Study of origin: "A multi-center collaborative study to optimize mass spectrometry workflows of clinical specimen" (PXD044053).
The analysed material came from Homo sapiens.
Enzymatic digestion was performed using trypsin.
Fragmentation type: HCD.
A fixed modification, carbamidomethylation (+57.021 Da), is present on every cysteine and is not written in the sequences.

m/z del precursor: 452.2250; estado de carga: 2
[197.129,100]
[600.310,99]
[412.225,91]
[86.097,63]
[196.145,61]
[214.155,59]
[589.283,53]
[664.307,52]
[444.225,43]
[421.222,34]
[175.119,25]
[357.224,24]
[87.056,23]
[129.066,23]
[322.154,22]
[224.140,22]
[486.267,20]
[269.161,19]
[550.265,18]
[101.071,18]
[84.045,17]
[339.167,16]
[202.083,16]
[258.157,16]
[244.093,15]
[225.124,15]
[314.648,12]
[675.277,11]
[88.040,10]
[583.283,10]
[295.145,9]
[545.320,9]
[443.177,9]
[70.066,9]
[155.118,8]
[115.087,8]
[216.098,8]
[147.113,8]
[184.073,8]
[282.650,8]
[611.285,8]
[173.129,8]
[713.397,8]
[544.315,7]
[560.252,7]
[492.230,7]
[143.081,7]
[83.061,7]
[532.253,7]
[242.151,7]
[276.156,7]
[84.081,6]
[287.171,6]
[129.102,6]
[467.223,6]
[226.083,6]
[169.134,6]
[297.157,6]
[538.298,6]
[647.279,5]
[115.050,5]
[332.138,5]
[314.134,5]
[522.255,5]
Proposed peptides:
* GGSLPSEEK [80%]
What each peak is: 70.066 -> imm(P) | 84.045 -> imm(E-H2O) | 84.081 -> imm(K-NH3) | 86.097 -> imm(L/I) | 87.056 -> a2 | 115.050 -> b2 | 129.102 -> y1-H2O | 147.113 -> y1 | 184.073 -> b3-H2O | 202.083 -> b3 | 276.156 -> y2 | 295.145 -> y5++ | 297.157 -> b4-H2O | 314.134 -> internal-PSE | 443.177 -> internal-PSEE | 492.230 -> y4 | 589.283 -> y5